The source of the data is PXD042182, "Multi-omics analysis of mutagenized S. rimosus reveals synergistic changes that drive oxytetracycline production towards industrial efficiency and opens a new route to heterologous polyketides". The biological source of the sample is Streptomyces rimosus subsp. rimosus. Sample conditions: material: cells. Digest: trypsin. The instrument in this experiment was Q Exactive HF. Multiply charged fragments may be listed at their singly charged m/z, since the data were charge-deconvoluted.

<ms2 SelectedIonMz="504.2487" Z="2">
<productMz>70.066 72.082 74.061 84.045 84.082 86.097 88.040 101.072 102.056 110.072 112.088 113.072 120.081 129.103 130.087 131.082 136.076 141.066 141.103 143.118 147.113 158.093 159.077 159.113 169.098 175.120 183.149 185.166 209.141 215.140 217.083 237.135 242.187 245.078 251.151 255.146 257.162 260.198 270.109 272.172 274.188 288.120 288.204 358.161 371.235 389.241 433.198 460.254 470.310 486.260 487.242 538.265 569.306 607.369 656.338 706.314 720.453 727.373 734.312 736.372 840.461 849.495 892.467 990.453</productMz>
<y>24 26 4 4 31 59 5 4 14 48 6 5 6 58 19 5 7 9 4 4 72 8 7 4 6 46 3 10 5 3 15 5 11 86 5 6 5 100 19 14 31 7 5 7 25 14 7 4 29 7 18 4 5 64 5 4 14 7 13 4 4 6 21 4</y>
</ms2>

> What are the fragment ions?
y1 +R	175.12
y2 +V	274.19
y6	736.37
y7 +R	892.47
b6	734.31
y1-NH3	158.09
y2-NH3	257.16
a1	88.04
a6	706.31
immonium V	72.08
immonium E-H2O	84.05
immonium E	102.06
immonium R-NH3	112.09
immonium F	120.08

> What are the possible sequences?
  DRGEFEVR [0.95]

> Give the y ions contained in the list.
y1, y2, y6 and y7.

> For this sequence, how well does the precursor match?
With a calculated m/z of 504.2489, the error comes to -0.4 ppm.